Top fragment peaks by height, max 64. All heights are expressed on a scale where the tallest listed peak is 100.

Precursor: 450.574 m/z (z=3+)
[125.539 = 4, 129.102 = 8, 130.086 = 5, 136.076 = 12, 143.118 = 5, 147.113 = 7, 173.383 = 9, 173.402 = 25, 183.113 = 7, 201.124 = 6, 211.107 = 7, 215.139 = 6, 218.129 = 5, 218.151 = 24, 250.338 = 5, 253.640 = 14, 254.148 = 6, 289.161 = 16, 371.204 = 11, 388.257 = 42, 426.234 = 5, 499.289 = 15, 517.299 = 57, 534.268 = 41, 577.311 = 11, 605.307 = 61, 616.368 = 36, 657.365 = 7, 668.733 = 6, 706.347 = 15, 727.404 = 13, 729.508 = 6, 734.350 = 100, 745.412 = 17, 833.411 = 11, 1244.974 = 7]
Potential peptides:
1. VRDYAEVEGIAK, secure, 99%
Modified residues: none; Molecular formula: C59H96N16O20; Calculated monoisotopic mass: 1348.6987 Da; Bonds covered: 8 of 11; Source protein: Holliday junction branch migration complex subunit RuvB (ruvB, A0A0D8FXB2); Location: 249-260; Organism: Ferrimicrobium acidiphilum; Stretches of unproven order: V1-D3, G9-I10
Interpreted peaks: 129.10: y1-H2O, 130.09: y1-NH3, 136.08: immonium Y, 147.11: y1, 201.12: y2-NH3, 218.15: y2, 371.20: b3, 388.26: y4, 499.29: y5-H2O, 517.30: y5, 534.27: b4, 577.31: a5, 605.31: b5, 616.37: y6, 727.40: y7-H2O, 734.35: b6, 745.41: y7, 833.41: b7

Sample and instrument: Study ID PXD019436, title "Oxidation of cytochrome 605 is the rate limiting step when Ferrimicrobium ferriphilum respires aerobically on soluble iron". Biological source: Ferrimicrobium acidiphilum DSM 19497. Sample conditions: run type: fraction series; strain: DSM 19497; material: cells; fraction: basic reverse phase fraction 05. Digestion of the proteins employed trypsin. Fragment spectra were generated by HCD and measured on Orbitrap Fusion.